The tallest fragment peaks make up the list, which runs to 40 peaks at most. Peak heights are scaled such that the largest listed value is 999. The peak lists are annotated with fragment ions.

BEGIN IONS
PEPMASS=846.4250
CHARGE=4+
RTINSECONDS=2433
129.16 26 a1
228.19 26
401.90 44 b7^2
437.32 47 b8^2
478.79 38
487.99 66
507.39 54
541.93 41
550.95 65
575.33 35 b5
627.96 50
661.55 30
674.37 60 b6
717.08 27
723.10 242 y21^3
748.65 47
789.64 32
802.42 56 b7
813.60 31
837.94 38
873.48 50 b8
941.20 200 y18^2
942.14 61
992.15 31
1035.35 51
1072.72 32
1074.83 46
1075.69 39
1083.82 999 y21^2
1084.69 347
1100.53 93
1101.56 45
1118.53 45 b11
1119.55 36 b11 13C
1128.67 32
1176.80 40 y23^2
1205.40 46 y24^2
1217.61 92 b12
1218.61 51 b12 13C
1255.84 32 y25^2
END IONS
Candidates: {"RTDMAVQATGSVPSTPVAHRGPSSGLNTPGMFR": 0.90}
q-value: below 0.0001 | Protein: Nuclear distribution protein nudE homolog 1 (Nde1, Q9CZA6) | Protein positions: 201-233 | Species: Mus musculus | Stretches of unproven order: R1-A5, P13-T15, P16-R33

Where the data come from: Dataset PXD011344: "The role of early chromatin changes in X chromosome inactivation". The sample was prepared from Mus musculus. Sample details: strain: TX1072 female embryonic stem cell line or derived clone; material: embryonic stem cell nuclear extract; extract: anti-FLAG immunoprecipitation, on-bead digest. Digestion: trypsin. How were the spectra acquired? On Orbitrap Fusion, using HCD. Fragment masses are of low resolution, good to about 0.5 m/z.